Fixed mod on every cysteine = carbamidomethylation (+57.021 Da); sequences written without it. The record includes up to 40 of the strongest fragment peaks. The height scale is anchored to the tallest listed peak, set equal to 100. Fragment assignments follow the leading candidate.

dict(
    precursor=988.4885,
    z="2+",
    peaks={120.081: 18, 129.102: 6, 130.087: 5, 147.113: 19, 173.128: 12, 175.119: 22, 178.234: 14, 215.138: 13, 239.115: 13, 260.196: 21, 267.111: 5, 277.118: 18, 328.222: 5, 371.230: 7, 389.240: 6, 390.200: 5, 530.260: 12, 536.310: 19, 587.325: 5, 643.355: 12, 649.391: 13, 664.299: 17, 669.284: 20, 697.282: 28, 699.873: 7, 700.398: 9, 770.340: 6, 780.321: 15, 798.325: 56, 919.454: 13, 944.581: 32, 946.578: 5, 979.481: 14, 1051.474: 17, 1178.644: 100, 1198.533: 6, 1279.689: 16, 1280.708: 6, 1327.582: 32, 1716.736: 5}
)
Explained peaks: 147.113 -> y1 +K, 260.196 -> y2 +I, 389.240 -> y3 +E, 536.310 -> y4 +F, 649.391 -> y5 +I, 1178.644 -> y10, 1279.689 -> y11 +T, 697.282 -> b6, 798.325 -> b7 +T, 1051.474 -> b10 +PGV, 1198.533 -> b11 +F, 1327.582 -> b12 +E, 664.299 -> b12++, 129.102 -> y1-H2O, 130.087 -> y1-NH3, 371.230 -> y3-H2O, 699.873 -> y12-H2O++, 780.321 -> b7-H2O, 173.128 -> a2, 669.284 -> a6, 979.481 -> precursor-H2O++, 239.115 -> internal HT, 267.111 -> internal EH, 277.118 -> internal FE, 390.200 -> internal FEI, 530.260 -> internal PGVFE, 120.081 -> immonium F
Top candidate: SLDDEHTPGVFEIFEIK
Match probability: 99%
PTMs: none
Elemental formula: C90H134N20O30
Calculated mass: 1974.9575 Da
Mass error: +2.5 ppm
Share of listed intensity explained: 78%
Backbone bonds with an ion: 9 of 16
Protein match: Glycosylated lysosomal membrane protein A-like (LOC113493802, A0A7E5VH36)
Residues: 230-246
Organism: Trichoplusia ni
Measured neutral mass: 1974.962 Da
Stretches of unproven order: S1-H6, P8-V10

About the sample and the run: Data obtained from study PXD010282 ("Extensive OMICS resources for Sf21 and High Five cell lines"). The study covers Spodoptera frugiperda and Trichoplusia ni. The sample: strain: High Five; material: cells; extract: tryptic peptides, high pH reversed-phase prefractionated; method: MaxQuant Andromeda peak list, HCD FTMS. Protease used: trypsin. The software merged each recognised isotope cluster into one peak at charge 1.